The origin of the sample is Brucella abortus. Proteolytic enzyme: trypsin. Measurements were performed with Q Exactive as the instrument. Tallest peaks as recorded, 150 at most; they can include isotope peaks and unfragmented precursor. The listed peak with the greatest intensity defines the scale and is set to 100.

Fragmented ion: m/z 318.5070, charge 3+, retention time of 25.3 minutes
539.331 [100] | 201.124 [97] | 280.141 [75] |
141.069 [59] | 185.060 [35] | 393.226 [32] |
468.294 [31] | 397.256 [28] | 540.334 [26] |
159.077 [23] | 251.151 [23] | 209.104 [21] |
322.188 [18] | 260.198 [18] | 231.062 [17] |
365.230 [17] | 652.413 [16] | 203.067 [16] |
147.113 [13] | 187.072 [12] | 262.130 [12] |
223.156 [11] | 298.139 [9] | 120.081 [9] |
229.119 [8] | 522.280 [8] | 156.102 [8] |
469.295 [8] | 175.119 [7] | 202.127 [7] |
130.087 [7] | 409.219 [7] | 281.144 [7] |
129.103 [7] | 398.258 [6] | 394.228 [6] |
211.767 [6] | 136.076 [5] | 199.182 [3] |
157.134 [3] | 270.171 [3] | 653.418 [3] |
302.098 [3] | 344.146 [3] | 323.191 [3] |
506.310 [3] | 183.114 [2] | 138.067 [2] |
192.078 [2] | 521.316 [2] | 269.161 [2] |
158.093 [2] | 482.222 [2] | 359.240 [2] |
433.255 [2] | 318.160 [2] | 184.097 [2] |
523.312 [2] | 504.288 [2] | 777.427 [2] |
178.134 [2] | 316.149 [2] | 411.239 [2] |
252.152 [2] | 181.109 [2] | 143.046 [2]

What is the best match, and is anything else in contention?
ADDIAAHLK
How sure: confident

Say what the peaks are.
147.113  y1
260.198  y2
397.256  y3
468.294  y4
539.331  y5
270.171  y5(2+)
652.413  y6
187.072  b2
302.098  b3
129.103  y1-18
130.087  y1-17
159.077  a2
280.141  internal AAH
322.188  internal AHL
344.146  internal DDI
393.226  internal IAAH
281.144  internal AAH isotope
323.191  internal AHL isotope
394.228  internal IAAH isotope
398.258  y3 isotope
469.295  y4 isotope
540.334  y5 isotope
653.418  y6 isotope

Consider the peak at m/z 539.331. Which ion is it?
The m/z 539.331 peak is y5, meaning the last 5 residues (AAHLK), charge 1+.

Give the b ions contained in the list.
b2 and b3.

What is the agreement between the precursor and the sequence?
Computed m/z 318.5065, giving +1.4 ppm error.

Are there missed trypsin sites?
The peptide contains none.